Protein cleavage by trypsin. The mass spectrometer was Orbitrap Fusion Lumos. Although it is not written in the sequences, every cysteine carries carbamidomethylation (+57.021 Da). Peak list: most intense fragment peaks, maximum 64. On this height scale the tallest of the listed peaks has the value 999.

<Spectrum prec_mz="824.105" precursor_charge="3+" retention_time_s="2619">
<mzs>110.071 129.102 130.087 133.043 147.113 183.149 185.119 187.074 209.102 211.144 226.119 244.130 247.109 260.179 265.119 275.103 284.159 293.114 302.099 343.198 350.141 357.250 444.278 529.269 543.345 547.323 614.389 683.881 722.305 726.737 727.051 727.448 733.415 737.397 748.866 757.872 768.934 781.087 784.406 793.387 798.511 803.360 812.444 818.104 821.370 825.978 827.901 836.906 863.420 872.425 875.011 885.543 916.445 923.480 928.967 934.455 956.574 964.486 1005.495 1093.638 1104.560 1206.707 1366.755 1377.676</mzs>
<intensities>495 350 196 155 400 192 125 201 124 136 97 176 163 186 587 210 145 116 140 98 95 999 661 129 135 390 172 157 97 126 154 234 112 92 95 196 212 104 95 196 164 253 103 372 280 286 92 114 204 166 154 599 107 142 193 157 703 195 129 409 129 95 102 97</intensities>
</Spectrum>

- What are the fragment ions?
  147.113 y1
357.250 y3
614.389 y6
798.511 y8
885.543 y9
956.574 y10
1093.638 y11
547.323 y11^2
1366.755 y13
683.881 y13^2
733.415 y14^2
768.934 y15^2
875.011 y17^2
726.737 y21^3
293.114 b2
722.305 b6
821.370 b7
934.455 b8
1005.495 b9
1104.560 b10
1377.676 b12
757.872 b13^2
793.387 b14^2
836.906 b15^2
872.425 b16^2
928.967 b17^2
964.486 b18^2
129.102 y1-H2O
130.087 y1-NH3
275.103 b2-H2O
803.360 b7-H2O
916.445 b8-H2O
748.866 b13-H2O^2
827.901 b15-H2O^2
863.420 b16-H2O^2
265.119 a2
818.104 parent-H2O^3
183.149 PL-CO internal
209.102 HA internal
211.144 PL internal
244.130 DK internal
284.159 VSP internal
302.099 GED internal
343.198 DKV internal
110.071 Imm-H
133.043 Imm-C(cam)

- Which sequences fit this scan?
  1) EYGEDKVIAVCIHASALAVSPLK, 99%